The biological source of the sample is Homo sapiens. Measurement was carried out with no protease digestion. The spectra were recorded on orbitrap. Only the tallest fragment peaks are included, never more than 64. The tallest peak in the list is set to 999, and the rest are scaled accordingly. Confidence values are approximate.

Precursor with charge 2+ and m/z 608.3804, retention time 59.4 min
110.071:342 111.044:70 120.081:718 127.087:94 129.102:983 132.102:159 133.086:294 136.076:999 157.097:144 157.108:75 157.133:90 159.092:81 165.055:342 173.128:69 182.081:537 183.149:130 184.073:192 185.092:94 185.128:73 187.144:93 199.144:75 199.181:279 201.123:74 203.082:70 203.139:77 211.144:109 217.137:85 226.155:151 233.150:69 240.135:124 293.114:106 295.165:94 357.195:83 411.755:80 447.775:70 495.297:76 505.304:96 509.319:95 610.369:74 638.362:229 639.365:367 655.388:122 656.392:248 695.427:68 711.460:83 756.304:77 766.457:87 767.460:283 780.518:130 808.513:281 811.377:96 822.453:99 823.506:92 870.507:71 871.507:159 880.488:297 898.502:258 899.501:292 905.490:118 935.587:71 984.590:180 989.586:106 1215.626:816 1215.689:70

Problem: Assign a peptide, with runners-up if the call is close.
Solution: LLPKMKPLLY
How sure: very high

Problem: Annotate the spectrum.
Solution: 182.081: y1, 295.165: y2, 505.304: y4, 989.586: y8, 495.297: y8(2+), 711.460: b6, 808.513: b7, 199.181: a2, 780.518: a7, 357.195: int PKM, 695.427: int PKMKPL, 136.076: imm Y

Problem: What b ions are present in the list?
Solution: b6 and b7.

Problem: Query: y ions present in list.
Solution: y1, y2, y4 and y8.